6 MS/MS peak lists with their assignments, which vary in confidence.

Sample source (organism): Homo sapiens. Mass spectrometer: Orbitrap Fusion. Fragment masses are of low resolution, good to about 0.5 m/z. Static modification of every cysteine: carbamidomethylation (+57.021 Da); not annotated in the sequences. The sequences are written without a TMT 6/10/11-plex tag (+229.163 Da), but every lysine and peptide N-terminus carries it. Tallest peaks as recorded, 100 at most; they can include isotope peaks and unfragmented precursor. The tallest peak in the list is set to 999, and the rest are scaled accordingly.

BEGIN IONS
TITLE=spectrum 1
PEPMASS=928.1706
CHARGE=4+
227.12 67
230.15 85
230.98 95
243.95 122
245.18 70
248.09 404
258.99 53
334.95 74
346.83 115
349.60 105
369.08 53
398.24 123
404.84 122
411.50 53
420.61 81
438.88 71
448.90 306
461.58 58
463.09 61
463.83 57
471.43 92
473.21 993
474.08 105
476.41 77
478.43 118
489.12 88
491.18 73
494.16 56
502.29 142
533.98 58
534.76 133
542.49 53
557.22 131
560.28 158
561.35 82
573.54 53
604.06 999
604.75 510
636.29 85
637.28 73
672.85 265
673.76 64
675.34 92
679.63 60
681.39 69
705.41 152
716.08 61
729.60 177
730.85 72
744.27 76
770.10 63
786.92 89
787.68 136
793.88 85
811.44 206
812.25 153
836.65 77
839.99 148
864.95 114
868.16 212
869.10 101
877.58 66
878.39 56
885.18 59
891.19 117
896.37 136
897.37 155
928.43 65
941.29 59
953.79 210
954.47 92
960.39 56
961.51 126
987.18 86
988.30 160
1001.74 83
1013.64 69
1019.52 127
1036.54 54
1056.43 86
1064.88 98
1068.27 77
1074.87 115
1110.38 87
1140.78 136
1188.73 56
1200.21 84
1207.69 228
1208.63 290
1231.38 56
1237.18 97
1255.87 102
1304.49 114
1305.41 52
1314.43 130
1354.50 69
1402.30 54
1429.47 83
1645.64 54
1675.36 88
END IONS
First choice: not identified

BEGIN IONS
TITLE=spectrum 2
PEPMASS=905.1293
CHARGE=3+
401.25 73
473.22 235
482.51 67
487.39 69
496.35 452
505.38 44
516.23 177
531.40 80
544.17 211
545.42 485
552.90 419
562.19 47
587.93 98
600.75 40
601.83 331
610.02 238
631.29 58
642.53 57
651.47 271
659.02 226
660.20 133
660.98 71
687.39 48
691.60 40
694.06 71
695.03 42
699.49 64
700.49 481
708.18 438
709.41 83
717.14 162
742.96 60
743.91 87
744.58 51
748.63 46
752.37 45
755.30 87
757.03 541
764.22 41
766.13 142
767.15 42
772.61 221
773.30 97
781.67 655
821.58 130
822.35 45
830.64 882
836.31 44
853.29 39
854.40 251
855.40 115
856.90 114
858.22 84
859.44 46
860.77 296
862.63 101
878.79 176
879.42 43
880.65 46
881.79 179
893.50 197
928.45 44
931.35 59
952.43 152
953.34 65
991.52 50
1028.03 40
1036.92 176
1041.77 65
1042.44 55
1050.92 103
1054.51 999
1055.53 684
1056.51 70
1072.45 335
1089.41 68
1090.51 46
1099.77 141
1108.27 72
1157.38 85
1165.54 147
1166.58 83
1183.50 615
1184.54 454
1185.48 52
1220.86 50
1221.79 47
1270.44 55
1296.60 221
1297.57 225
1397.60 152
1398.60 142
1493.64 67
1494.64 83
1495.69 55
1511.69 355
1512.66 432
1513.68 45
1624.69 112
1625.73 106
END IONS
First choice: SSS(ph)APNVHINTIEPVNIDDLIR - less likely, 35% or S(ph)SSAPNVHINTIEPVNIDDLIR - less likely, 35% or SS(ph)SAPNVHINTIEPVNIDDLIR - less likely, 30%
The peaks do not settle the modification site.
Interpreted peaks for the leading candidate:
401.25  y(3)
473.22  b(3)-H3PO4
496.35  b(8)-H3PO4++
516.23  y(4)
544.17  b(4)-H3PO4
545.42  b(8)++
552.90  b(9)-H3PO4++
587.93  y(15)+++
601.83  b(9)++
610.02  b(10)-H3PO4++
631.29  y(5)
659.02  b(10)++ or y(17)+++
699.49  y(12)++
700.49  b(11)-H2O++
717.14  b(12)-H3PO4++
755.30  b(6)-H3PO4
766.13  b(12)++
781.67  b(13)-H3PO4++
821.58  b(13)-H2O++
830.64  b(13)++
836.31  b(6)-NH3
853.29  b(6)
854.40  b(7)-H3PO4
855.40  b(7)-H3PO4 isotope
858.22  y(7)
878.79  b(14)++
879.42  b(15)-H3PO4++
881.79  y(15)++
928.45  b(15)++
952.43  b(7)
953.34  b(7) isotope
991.52  b(8)-H3PO4
1036.92  y(18)++
1050.92  b(18)-H3PO4++
1054.51  y(9)
1055.53  y(9) isotope
1072.45  y(19)++
1089.41  b(8)
1090.51  b(8) isotope
1099.77  b(18)++
1108.27  b(19)-H3PO4++
1157.38  b(19)++
1165.54  y(10)-H2O
1166.58  y(10)-H2O isotope
1183.50  y(10)
1184.54  y(10) isotope
1296.60  y(11)
1297.57  y(11) isotope
1397.60  y(12)
1398.60  y(12) isotope
1494.64  y(13)-NH3
1495.69  y(13)-NH3 isotope
1511.69  y(13)
1512.66  b(12)-H2O
1513.68  b(12)-H2O isotope
1624.69  y(14)
1625.73  y(14) isotope

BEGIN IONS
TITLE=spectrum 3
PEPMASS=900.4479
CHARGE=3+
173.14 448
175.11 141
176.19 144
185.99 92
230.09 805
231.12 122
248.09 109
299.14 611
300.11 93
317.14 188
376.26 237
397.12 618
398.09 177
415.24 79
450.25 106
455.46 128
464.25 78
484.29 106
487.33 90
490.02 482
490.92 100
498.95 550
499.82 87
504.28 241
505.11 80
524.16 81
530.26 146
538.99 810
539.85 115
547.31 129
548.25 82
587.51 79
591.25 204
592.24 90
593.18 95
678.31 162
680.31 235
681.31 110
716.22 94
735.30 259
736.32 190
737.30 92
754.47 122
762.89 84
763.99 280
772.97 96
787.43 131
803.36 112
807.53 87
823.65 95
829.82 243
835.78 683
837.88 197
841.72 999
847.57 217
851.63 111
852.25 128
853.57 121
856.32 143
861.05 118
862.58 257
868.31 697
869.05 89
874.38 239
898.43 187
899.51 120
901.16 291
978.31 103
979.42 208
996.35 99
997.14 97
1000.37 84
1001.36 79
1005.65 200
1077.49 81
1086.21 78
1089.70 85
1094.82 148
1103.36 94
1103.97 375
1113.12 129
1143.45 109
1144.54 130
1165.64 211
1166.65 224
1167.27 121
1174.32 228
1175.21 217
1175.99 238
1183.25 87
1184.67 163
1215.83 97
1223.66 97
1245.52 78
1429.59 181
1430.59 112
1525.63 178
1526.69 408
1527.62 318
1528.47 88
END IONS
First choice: S(ph)PVGKSPPS(ph)TGSTYGSSQK - about even, 40% or S(ph)PVGKSPPST(ph)GSTYGSSQK - less likely, 15% or SPVGKS(ph)PPS(ph)TGSTYGSSQK - less likely, 15% or S(ph)PVGKSPPSTGST(ph)YGSSQK - less likely, 5%
The peaks do not settle the modification site.
Interpreted peaks for the leading candidate:
376.26  y(1)
397.12  b(1)
398.09  b(1) isotope
455.46  b(5)-H3PO4++
498.95  b(6)-H3PO4++
504.28  y(2)
505.11  y(2) isotope
547.31  b(7)-H3PO4++
587.51  b(7)-H2O++
591.25  y(3)
592.24  y(3) isotope
593.18  b(3)
678.31  y(4)
735.30  y(5)
803.36  y(13)++
807.53  b(11)++
898.43  y(6)
899.51  y(6) isotope
1077.49  b(6)-NH3
1103.97  y(17)++
1143.45  y(9)

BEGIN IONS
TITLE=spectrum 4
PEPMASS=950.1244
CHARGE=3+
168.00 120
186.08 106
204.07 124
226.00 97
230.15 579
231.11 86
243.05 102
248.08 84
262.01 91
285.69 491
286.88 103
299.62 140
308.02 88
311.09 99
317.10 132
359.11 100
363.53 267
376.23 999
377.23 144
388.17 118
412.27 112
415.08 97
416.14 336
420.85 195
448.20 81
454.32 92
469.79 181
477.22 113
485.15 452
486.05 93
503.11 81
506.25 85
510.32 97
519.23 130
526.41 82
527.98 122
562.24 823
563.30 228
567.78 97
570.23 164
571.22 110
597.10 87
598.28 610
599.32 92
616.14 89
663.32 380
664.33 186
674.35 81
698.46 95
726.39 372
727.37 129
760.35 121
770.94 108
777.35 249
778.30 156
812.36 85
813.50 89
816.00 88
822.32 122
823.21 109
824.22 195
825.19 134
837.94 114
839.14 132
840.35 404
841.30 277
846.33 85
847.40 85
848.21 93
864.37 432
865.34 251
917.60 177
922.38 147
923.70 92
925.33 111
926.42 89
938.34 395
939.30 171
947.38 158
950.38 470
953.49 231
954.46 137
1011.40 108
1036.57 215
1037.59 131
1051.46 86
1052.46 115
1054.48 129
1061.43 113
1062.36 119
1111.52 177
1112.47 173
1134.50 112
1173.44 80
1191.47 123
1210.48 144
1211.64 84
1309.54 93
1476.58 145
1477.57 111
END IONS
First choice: SVS(ph)IQNITGVGNDENM(ox)SNTWK - almost certain, 99%
Interpreted peaks:
317.10  b(1)
359.11  y(1)-NH3
376.23  y(1)
377.23  y(1) isotope
388.17  a(2)
416.14  b(2)
485.15  b(3)-H3PO4
486.05  b(3)-H3PO4 isotope
506.25  y(6)++
562.24  y(2)
563.30  y(2) isotope
598.28  b(4)-H3PO4
599.32  b(4)-H3PO4 isotope
663.32  y(3)
664.33  y(3) isotope
674.35  b(11)-H2O++
726.39  b(5)-H3PO4
727.37  b(5)-H3PO4 isotope
760.35  y(4)-NH3
770.94  y(11)++
777.35  y(4)
778.30  y(4) isotope
813.50  b(14)-H3PO4++
824.22  b(5)
840.35  b(6)-H3PO4
841.30  b(6)-H3PO4 isotope
846.33  y(5)-H2O
847.40  y(5)-NH3
864.37  y(5)
865.34  y(5) isotope
917.60  p-H3PO4+++
938.34  b(6)
939.30  b(6) isotope
953.49  b(7)-H3PO4
954.46  b(7)-H3PO4 isotope
1011.40  y(6)
1036.57  b(17)++
1051.46  b(7)
1054.48  b(8)-H3PO4
1111.52  b(9)-H3PO4
1134.50  b(8)-H2O
1191.47  b(9)-H2O

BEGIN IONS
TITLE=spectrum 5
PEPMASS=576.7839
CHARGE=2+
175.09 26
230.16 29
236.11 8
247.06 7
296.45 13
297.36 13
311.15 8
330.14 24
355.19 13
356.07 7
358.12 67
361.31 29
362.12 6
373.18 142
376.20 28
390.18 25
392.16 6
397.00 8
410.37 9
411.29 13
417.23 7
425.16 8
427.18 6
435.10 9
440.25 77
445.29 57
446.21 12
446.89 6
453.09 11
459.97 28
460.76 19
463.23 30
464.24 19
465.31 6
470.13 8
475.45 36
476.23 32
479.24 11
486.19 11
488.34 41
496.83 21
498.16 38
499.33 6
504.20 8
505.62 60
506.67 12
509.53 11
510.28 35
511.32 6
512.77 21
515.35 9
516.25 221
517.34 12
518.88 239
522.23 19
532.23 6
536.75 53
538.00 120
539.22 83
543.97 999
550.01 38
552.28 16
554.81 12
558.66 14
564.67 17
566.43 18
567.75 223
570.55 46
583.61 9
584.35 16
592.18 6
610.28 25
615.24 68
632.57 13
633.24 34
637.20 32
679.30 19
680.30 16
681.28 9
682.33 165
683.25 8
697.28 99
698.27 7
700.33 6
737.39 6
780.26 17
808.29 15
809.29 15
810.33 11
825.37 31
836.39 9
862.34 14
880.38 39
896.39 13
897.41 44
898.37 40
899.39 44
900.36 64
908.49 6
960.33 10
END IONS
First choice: QSAPS(ph)PTR - almost certain, 98%
Interpreted peaks:
175.09  y(1)
330.14  a(1)
358.12  b(1)
373.18  y(3)
445.29  b(2)
446.21  b(2) isotope
488.34  a(3)
498.16  b(3)-H2O
516.25  b(3)
517.34  b(3) isotope
567.75  p-H2O++
610.28  y(6)-H3PO4
637.20  y(5)
682.33  b(5)-H3PO4
683.25  b(5)-H3PO4 isotope
697.28  y(7)-H3PO4
698.27  y(7)-H3PO4 isotope
880.38  b(7)-H3PO4

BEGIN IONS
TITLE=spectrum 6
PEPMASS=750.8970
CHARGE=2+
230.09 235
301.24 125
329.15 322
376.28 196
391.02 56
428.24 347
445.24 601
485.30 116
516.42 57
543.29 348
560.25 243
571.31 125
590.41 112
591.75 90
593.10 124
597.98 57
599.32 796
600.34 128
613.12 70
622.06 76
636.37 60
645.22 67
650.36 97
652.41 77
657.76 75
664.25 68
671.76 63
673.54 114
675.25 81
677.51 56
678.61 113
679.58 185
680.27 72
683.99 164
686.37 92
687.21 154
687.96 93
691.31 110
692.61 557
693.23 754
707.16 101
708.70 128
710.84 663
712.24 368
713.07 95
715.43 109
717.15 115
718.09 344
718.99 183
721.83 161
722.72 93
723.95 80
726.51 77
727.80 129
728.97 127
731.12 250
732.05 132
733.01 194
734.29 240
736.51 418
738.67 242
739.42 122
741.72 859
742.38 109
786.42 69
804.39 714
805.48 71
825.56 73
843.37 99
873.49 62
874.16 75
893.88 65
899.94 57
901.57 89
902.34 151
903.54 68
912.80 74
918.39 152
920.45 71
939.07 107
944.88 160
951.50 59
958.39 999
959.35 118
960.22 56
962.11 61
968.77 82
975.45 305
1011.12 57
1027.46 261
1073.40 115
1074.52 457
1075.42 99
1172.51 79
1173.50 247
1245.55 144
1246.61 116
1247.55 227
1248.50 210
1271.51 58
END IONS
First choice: VVGNPFDS(ph)K - almost certain, 99%
Interpreted peaks:
301.24  a(1)
329.15  b(1)
376.28  y(1)
428.24  b(2)
445.24  y(2)-H3PO4
485.30  b(3)
543.29  y(2)
560.25  y(3)-H3PO4
571.31  a(4)
599.32  b(4)
600.34  b(4) isotope
741.72  p-H2O++
804.39  y(5)-H3PO4
805.48  y(5)-H3PO4 isotope
825.56  b(6)-H2O
843.37  b(6)
902.34  y(5)
903.54  y(5) isotope
918.39  y(6)-H3PO4
958.39  b(7)
959.35  b(7) isotope
975.45  y(7)-H3PO4
1027.46  b(8)-H3PO4
1073.40  y(7)
1074.52  y(8)-H3PO4
1075.42  y(8)-H3PO4 isotope
1172.51  y(8)